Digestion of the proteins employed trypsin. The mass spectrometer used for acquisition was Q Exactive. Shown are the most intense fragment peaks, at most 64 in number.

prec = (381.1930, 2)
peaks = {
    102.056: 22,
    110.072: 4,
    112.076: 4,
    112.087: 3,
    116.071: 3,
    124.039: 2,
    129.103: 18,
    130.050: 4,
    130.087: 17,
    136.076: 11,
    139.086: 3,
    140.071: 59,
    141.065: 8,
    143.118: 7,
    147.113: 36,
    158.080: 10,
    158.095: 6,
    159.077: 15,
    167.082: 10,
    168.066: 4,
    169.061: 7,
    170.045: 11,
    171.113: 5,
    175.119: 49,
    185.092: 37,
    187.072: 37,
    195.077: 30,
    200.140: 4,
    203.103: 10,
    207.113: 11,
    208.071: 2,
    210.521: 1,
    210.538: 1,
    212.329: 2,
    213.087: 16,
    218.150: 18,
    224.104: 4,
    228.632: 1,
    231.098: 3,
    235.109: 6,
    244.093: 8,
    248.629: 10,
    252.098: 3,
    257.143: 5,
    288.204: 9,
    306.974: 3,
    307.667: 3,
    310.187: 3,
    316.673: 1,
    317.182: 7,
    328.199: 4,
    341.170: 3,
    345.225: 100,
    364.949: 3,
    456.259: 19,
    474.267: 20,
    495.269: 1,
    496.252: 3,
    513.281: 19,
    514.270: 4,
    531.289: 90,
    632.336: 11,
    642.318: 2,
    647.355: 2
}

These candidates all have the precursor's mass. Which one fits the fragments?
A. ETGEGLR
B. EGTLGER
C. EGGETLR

It's A: ETGEGLR. The b and y ion matches total 8 for A, 5 for B and 6 for C.

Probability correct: 0.99
Marked peaks: {"345.225": "y3", "531.289": "y5", "175.119": "y1", "187.072": "int(GE)", "102.056": "a1", "474.267": "y4", "456.259": "y4-H2O", "513.281": "y5-H2O", "213.087": "b2-H2O", "159.077": "int(TG)", "632.336": "y6", "203.103": "a2", "288.204": "y2", "244.093": "int(GEG)", "141.065": "int(TG-H2O)", "143.118": "int(GL-CO)", "169.061": "int(GE-H2O)", "158.095": "y1-NH3", "171.113": "int(GL)", "257.143": "y5-H2O^2+", "328.199": "y3-NH3", "307.667": "y6-H2O^2+", "231.098": "b2", "112.087": "immonium R-NH3", "228.632": "y4-H2O^2+", "316.673": "y6^2+"}